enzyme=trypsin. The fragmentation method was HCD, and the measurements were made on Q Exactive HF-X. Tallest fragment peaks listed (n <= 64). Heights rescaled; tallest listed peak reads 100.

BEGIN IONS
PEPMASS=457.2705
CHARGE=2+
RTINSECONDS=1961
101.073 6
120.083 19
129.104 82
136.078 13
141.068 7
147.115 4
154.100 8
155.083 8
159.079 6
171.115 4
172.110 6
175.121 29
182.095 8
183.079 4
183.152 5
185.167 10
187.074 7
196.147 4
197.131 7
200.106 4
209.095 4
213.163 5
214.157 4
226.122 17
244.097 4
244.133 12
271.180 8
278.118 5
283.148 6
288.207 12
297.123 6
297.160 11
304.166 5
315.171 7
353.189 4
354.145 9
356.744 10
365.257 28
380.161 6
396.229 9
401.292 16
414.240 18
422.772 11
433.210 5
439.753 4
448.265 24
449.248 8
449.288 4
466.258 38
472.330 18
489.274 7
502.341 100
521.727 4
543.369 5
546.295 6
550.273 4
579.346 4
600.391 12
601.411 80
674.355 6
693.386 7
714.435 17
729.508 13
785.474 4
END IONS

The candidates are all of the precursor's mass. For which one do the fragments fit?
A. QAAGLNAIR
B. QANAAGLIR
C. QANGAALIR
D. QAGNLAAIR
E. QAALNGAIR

QANGAALIR, candidate C. Looking at matched b and y ions, we get 5 for A, 7 for B, 9 for C, 6 for D and 5 for E.

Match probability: 99%
Assigned peaks: 175.121 is y1; 288.207 is y2; 401.292 is y3; 472.330 is y4; 543.369 is y5; 600.391 is y6; 714.435 is y7; 785.474 is y8; 200.106 is b2; 271.180 is y2-NH3; 182.095 is b2-H2O; 183.079 is b2-NH3; 297.123 is b3-NH3; 354.145 is b4-NH3; 101.073 is a1; 172.110 is a2; 448.265 is precursor-H2O^2+